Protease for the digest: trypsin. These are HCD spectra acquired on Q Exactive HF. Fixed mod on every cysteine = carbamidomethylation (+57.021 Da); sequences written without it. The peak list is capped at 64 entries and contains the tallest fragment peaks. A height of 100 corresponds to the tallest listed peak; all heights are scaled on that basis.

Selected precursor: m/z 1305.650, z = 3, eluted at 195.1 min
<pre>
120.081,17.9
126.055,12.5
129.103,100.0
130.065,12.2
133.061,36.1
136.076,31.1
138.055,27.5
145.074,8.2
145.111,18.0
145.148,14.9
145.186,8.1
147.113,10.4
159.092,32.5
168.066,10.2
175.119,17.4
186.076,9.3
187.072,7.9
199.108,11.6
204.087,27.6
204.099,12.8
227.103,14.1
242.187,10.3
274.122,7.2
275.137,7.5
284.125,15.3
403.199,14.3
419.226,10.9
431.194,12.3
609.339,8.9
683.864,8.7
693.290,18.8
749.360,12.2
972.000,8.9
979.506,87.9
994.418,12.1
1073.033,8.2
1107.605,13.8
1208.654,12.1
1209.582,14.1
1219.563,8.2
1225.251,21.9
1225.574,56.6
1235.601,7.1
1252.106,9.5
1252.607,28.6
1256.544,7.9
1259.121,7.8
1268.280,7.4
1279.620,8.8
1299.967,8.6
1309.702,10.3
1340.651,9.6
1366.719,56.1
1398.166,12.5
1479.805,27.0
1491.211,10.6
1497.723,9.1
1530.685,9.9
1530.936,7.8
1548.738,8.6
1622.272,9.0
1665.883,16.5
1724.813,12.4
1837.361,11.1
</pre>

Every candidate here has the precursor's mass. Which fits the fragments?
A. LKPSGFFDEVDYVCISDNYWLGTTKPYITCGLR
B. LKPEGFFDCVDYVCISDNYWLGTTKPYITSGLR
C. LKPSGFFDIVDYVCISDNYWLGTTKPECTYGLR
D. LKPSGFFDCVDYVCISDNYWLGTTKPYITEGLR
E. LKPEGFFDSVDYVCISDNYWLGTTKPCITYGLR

E fits best.

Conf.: 0.99
Fragment ions: 120.081 = Imm-F, 136.076 = Imm-Y, 159.092 = Imm-W, 175.119 = y1, 187.072 = EG internal, 199.108 = PE-CO internal, 227.103 = PE internal, 242.187 = b2, 274.122 = CI internal, 284.125 = PEG internal, 431.194 = PEGF internal, 609.339 = y5, 683.864 = y12 2+, 693.290 = PEGFFD internal, 749.360 = b13 2+, 972.000 = y16 2+, 979.506 = y8, 1073.033 = y18 2+, 1107.605 = y9, 1208.654 = y10, 1209.582 = y20 2+, 1235.601 = b11, 1259.121 = y21 2+, 1299.967 = precursor-NH3 3+, 1309.702 = y11, 1340.651 = y22 2+, 1366.719 = y12, 1398.166 = y23 2+, 1479.805 = y13, 1491.211 = y25 2+, 1497.723 = b13, 1548.738 = y26 2+, 1622.272 = y27 2+, 1665.883 = y14, 1837.361 = y31 2+